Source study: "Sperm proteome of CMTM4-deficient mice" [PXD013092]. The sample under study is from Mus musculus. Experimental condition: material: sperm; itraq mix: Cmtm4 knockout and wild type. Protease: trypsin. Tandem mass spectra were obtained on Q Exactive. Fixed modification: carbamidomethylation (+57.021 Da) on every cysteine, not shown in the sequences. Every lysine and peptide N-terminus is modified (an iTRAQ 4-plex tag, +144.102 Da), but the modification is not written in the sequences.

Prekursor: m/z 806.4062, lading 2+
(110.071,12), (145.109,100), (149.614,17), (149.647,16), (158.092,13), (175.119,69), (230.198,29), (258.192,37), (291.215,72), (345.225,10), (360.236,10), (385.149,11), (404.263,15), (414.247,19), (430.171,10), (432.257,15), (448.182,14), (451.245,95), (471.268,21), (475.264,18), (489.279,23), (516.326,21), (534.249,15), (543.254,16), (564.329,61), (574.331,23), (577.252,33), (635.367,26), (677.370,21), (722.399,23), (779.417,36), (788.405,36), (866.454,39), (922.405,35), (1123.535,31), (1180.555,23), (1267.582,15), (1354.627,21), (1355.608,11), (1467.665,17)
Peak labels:
* 145.11 = whole tag
* 230.20 = a1
* 258.19 = b1
* 291.22 = y1
* 345.23 = b2
* 404.26 = a3
* 414.25 = b3-H2O
* 432.26 = b3
* 451.25 = y2
* 471.27 = b4-H2O
* 489.28 = b4
* 564.33 = y3
* 635.37 = y4
* 722.40 = y5
* 779.42 = y6
* 866.45 = y7
* 1123.54 = y9
* 1180.56 = y10
* 1267.58 = y11
* 1354.63 = y12
Leading candidate: ISSGPCSGSALCK
Confidence: 99%
Modified residues: only the fixed ones
Error: -1.3 ppm
Bond coverage: 11 of 12
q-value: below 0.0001
From protein: Tektin-5 (Tekt5, G5E8A8)
Neutral mass: 1610.798 Da
Order taken from the database: P5-C6